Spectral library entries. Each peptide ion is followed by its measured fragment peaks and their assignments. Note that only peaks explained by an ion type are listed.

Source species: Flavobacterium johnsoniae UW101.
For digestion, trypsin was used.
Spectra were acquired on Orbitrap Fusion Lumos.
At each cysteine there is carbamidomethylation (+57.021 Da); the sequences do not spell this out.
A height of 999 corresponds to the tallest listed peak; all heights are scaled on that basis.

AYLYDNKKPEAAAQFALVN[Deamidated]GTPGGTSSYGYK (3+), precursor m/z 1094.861
199.11	50	int TP
200.10	72	int AQ
207.11	448	a2
219.11	45	int FA
227.10	86	int PE
235.11	624	b2
249.16	80	int YL-CO
277.15	70	int YL
279.10	41	int YD
298.14	124	int PEA
313.15	58	int GTPG
347.17	75	int AQF
348.19	252	b3
367.20	134	y3
369.18	57	int PEAA
392.18	45	int LYD
418.21	42	int AAQF
440.21	56	int YLY
508.74	49	y10^2+
530.26	148	y4
568.27	45	int PEAAAQ
617.29	119	y5
626.28	54	b5
704.32	157	y6
805.37	61	y7
862.39	87	y8
919.41	138	y9
979.48	37	b8-NH3
996.51	85	b8
998.45	80	y10-H2O
1016.46	999	y10
1117.51	79	y11
1156.51	44	y12-H2O
1174.53	255	y12
1289.55	322	y13
1364.68	40	b12
1365.67	46	b12 iso1
1370.62	56	y14-H2O
1388.63	140	y14
1501.71	41	y15
1502.70	49	y15 iso1
1572.74	45	y16
Confidence: high, 99%

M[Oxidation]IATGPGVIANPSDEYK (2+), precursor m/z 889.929
147.11	57	y1
155.08	81	int GP
173.09	52	int AT
197.13	130	b2-CH4SO
212.10	97	int NP
233.13	999	a2
254.15	111	int PGV
261.13	349	b2
268.16	305	b3-CH4SO
300.12	81	int PSD
310.17	144	y2
313.15	68	int TGPG
332.16	500	b3
429.16	173	int PSDE
554.25	64	y4
592.22	79	int PSDEY
645.32	57	y12^2+
720.31	94	y6-H2O
738.33	995	y6
835.34	79	y7-NH3
852.37	288	y7
923.41	422	y8
1036.49	332	y9
1135.56	105	y10
1289.63	222	y12
1346.65	222	y13
Confidence: high, 99%